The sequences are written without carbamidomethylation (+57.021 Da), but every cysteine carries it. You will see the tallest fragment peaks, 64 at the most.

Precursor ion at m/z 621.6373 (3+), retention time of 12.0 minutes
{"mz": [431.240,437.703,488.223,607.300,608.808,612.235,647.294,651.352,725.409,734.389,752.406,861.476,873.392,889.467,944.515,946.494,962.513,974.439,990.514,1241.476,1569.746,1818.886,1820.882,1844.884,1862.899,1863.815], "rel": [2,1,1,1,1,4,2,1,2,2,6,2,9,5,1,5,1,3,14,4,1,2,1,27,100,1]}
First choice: RFVFTTHTPEEAGNEK, very likely
Modified residues: none; Elemental formula: C82H123N23O27; Calculated monoisotopic mass: 1861.8959 Da; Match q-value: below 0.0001; Protein: Alpha-glucan phosphorylase (Amuc_0235, B2UMC9); Observed mass: 1861.890 Da
Peak assignments:
y6: 647.294
y8: 873.392
y9: 974.439
b6: 752.406
b7: 889.467
b8: 990.514
b10^2+: 608.808
b6-H2O: 734.389
b14-H2O: 1569.746
a7: 861.476
a8: 962.513
p: 1862.899

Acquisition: Taxon: Akkermansia muciniphila ATCC BAA-835. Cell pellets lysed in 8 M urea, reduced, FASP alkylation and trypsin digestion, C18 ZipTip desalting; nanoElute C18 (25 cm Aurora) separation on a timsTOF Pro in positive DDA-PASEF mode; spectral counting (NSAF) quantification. The sample: strain: ATCC BAA-835; treatment: monoculture; medium: BHI base medium; material: cell pellet; time: 24 h. Proteolytic enzyme: trypsin. The instrument used was timsTOF Pro.